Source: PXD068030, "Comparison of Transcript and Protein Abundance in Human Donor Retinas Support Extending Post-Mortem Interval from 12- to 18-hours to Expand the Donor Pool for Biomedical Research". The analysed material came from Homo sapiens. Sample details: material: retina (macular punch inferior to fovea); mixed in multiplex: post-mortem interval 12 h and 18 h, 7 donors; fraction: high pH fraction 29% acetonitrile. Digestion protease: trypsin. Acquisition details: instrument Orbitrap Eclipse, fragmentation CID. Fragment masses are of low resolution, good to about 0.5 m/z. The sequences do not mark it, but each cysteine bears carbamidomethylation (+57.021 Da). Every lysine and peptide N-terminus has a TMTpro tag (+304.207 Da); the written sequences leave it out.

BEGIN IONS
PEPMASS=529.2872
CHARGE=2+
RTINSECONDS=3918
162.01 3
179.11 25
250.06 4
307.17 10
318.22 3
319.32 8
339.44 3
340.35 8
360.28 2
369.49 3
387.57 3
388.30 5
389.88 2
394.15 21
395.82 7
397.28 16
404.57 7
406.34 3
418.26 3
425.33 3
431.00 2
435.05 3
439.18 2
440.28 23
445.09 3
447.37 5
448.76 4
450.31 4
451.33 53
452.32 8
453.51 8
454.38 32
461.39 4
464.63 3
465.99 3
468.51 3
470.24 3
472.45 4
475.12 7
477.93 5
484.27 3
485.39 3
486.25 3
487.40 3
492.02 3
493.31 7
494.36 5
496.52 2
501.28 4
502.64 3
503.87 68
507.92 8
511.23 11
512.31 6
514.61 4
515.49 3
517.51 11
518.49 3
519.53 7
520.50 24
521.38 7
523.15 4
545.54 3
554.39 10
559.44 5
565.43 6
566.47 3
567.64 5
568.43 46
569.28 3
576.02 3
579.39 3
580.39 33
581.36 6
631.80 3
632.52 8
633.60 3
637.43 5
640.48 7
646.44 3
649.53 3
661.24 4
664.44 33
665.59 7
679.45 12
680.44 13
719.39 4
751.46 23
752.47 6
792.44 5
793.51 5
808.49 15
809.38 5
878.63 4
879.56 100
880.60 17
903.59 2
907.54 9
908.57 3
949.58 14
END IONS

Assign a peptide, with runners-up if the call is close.
LFVSGAC [0.99]

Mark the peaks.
{"179.11": "y1", "250.06": "y2", "307.17": "y3", "394.15": "y4", "493.31": "y5", "418.26": "b1", "565.43": "b2", "664.44": "b3", "751.46": "b4", "808.49": "b5", "879.56": "b6", "646.44": "b3-H2O", "520.50": "prec-H2O 2+", "566.47": "b2 13C", "665.59": "b3 13C", "752.47": "b4 13C", "809.38": "b5 13C", "880.60": "b6 13C"}

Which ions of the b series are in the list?
b1, b2, b3, b4, b5 and b6.

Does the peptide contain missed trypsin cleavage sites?
None were missed.

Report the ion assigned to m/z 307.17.
m/z 307.17 corresponds to y3, i.e. the last 3 residues (GAC), charge 1+.

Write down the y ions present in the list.
y1, y2, y3, y4 and y5.